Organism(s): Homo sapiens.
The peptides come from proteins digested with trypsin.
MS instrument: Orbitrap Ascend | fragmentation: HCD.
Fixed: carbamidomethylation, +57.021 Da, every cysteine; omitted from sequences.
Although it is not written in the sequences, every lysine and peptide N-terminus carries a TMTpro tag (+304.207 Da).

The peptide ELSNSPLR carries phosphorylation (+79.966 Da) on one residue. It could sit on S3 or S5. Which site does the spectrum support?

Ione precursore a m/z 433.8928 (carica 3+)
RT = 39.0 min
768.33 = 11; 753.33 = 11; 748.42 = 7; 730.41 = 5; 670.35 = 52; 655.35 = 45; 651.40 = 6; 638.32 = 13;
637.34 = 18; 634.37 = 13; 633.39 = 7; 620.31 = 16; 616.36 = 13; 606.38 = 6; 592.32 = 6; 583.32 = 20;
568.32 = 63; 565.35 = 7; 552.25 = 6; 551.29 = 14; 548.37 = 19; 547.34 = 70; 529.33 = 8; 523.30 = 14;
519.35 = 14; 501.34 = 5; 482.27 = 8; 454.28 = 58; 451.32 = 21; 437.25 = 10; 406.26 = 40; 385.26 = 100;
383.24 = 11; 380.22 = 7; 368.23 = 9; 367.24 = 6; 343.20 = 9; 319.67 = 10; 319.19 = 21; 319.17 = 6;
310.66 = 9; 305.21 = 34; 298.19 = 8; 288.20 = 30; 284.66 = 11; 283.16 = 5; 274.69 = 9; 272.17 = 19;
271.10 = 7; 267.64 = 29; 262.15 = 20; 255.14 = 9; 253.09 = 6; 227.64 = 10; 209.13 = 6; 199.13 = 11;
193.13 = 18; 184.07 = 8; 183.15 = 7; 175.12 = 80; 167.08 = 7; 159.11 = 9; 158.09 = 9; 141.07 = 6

Modification site S5, peptide ELSNS(+79.97)PLR. S5 fits y4 at 552.25, b3 at 634.37 and b4 at 748.42; the alternative, S3, fails to.

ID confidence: confident
Fragment ions: [(385.26, "y3"), (175.12, "y1"), (547.34, "b2"), (568.32, "y5-H3PO4"), (454.28, "y4-H3PO4"), (655.35, "y6-H3PO4"), (406.26, "a1"), (305.21, "cleaved tag"), (288.20, "y2"), (193.13, "y3++"), (519.35, "a2"), (616.36, "b3-H2O"), (634.37, "b3"), (284.66, "y5-H3PO4++"), (753.33, "y6"), (227.64, "y4-H3PO4++"), (158.09, "y1-NH3"), (368.23, "y3-NH3"), (529.33, "b2-H2O"), (748.42, "b4"), (606.38, "a3"), (552.25, "y4"), (367.24, "y3-H2O"), (730.41, "b4-H2O")]